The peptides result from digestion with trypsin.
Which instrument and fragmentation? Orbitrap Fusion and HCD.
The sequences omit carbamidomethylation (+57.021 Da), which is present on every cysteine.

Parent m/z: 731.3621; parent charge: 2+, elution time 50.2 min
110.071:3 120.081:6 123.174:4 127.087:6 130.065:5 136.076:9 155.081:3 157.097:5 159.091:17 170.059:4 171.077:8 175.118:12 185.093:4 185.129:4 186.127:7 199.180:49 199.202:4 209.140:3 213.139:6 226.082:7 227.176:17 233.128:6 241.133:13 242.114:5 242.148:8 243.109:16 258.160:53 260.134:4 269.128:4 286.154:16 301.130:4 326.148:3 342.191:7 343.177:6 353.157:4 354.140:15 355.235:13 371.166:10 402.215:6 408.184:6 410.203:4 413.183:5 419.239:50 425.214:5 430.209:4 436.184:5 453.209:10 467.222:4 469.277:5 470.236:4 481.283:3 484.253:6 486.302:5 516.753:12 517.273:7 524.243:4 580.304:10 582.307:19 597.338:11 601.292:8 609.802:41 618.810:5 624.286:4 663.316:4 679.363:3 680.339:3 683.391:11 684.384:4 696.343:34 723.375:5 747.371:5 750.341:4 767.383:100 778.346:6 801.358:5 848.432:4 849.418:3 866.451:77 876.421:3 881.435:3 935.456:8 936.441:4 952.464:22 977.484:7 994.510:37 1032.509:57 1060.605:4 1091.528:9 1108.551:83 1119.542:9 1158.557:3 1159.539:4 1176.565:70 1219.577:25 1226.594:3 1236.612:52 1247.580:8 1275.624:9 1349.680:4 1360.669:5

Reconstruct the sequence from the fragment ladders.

Precursor m/z 731.3621, charge 2+, neutral mass 1460.710 Da.

The y ladder begins at 19.018 (water plus a proton) and is read from the C-terminus:
y1 175.118: +156.100 = R
y 747.371: +572.253 = a gap of unknown composition
y 848.432: +101.061 = T
y 935.456: +87.024 = S
y 1032.509: +97.053 = P
y 1119.542: +87.033 = S
y 1176.565: +57.023 = G
y 1275.624: +99.059 = V
Delta (MH+ - last y): 186.09 = W

b ladder from the N-terminus, baseline proton = 1.007:
b2 286.154: +285.147 = possibly E + R, or V + W (order not shown)
b3 343.177: +57.023 = G
b4 430.209: +87.032 = S

Partial sequence: WVGSPST[572.253 Da]R.

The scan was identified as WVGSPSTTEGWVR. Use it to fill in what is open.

Gap 572.253 -> TEGWV (572.259)
Whole peptide: calculated 1460.705 Da, measured 1460.710.

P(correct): 99%
Explained peaks: immonium W at 159.091 | y_1 at 175.118 | int. GSP at 242.114 | a_2 at 258.160 | b_2 at 286.154 | b_3 at 343.177 | a_4 at 402.215 | b_4 at 430.209 | y_9^2+ at 516.753 | y_6 at 747.371 | y_7 at 848.432 | y_8 at 935.456 | y_9 at 1032.509 | y_10 at 1119.542 | y_11-18 at 1158.557 | y_11-17 at 1159.539 | y_11 at 1176.565 | y_12 at 1275.624